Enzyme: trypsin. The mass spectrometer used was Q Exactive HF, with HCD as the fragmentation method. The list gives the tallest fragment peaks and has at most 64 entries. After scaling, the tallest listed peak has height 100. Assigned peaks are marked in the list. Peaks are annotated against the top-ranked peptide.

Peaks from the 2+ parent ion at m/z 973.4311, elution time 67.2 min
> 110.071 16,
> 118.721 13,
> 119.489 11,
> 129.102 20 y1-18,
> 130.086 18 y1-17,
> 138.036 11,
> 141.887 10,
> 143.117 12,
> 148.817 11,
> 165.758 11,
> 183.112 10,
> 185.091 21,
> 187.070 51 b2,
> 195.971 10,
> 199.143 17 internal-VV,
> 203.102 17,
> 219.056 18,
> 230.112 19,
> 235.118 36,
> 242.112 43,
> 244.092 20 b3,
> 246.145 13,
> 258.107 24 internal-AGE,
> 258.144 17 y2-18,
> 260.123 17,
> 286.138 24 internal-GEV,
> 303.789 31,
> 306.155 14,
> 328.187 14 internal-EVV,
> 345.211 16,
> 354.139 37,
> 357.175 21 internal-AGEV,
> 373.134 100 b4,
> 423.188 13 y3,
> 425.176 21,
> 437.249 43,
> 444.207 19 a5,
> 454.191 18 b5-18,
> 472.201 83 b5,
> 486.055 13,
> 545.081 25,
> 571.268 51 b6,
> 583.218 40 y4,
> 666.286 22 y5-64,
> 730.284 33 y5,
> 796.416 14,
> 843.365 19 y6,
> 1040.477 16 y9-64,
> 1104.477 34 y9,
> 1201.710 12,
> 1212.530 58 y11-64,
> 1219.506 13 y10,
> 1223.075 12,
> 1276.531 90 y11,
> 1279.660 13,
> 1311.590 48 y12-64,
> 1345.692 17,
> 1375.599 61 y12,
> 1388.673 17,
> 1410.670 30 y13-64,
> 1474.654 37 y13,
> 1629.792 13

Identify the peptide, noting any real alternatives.
DAGEVVVGDGGFLFC(cam)M(ox)EK - 99%